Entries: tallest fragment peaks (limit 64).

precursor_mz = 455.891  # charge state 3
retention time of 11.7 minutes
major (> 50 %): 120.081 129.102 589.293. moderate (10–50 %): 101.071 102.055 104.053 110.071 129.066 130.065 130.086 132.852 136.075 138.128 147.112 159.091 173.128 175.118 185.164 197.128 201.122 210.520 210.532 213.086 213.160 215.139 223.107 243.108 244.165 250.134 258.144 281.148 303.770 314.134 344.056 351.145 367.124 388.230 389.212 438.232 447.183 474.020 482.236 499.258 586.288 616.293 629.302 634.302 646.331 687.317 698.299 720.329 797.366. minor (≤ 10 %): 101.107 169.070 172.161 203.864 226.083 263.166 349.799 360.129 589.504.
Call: KNQQFMAENQK
Assignment confidence: very high, 99%
Modified residues: none; Monoisotopic mass: 1364.6507 Da; Cleavages seen: 5 of 10; Protein: Plasminogen receptor (KT)-like (LOC116303395, A0A6P8IP17); Precursor neutral mass: 1364.651 Da
Marked peaks:
147.112  y1
389.212  y3
589.293  y5
720.329  y6
499.258  b4
250.134  b4++
646.331  b5
129.102  y1-H2O
130.086  y1-NH3
258.144  y2-NH3
482.236  b4-NH3
629.302  b5-NH3
101.107  a1
101.071  immonium Q
102.055  immonium E
104.053  immonium M
120.081  immonium F

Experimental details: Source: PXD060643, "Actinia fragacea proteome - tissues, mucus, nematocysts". The sample material stems from Actinia fragacea. The sample: material: nematocysts; extract: SDT buffer protein extract, trypsin digest. The peptides result from digestion with trypsin. Analysis was carried out on Q Exactive HF.